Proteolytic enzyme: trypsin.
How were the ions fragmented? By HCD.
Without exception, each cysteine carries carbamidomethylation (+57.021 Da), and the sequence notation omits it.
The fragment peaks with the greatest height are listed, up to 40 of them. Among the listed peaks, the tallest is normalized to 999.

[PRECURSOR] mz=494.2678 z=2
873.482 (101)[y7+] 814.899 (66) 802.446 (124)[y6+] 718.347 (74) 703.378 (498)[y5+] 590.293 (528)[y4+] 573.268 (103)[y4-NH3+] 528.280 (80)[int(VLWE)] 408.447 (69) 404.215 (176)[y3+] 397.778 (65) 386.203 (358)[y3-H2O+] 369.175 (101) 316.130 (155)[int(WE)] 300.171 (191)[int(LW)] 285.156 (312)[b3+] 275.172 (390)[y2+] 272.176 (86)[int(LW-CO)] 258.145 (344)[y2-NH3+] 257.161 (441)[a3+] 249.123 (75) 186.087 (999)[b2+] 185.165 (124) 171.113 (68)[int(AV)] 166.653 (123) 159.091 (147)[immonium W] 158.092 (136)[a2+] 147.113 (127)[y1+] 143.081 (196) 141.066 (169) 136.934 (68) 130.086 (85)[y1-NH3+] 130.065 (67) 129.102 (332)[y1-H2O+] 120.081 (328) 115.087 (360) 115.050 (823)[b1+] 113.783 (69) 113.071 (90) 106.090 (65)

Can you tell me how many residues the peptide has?
It has 8 residues.

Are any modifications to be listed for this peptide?
Yep: carbamylation on the N-terminus.

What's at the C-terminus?
That is lysine (K).

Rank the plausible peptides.
(+43.01)-AAVLWEQK 99%